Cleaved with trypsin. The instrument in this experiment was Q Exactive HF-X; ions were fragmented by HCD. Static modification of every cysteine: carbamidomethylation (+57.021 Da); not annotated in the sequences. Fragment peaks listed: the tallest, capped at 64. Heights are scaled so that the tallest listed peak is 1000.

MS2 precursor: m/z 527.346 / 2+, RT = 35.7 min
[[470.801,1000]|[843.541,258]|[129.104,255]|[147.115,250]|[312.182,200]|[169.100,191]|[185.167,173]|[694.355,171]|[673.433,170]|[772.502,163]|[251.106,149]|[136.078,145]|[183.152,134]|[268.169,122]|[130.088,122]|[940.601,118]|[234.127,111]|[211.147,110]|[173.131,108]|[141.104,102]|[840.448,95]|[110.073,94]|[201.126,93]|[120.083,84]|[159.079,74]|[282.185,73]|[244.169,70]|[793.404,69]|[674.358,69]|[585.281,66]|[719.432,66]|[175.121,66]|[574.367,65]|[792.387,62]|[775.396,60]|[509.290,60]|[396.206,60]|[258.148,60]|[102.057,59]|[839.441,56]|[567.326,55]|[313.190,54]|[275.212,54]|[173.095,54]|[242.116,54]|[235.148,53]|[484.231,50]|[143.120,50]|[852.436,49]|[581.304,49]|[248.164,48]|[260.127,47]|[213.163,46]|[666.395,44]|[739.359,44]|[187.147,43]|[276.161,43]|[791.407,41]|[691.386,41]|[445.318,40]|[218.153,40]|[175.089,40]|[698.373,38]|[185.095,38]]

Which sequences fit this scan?
IPAVVEAVKK, confident, 99%

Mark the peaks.
147.115 y1; 275.212 y2; 445.318 y4; 574.367 y5; 673.433 y6; 772.502 y7; 843.541 y8; 940.601 y9; 470.801 y9++; 211.147 b2; 282.185 b3; 129.104 y1-H2O; 130.088 y1-NH3; 183.152 a2; 268.169 internal PAV; 567.326 internal PAVVEA; 102.057 imm E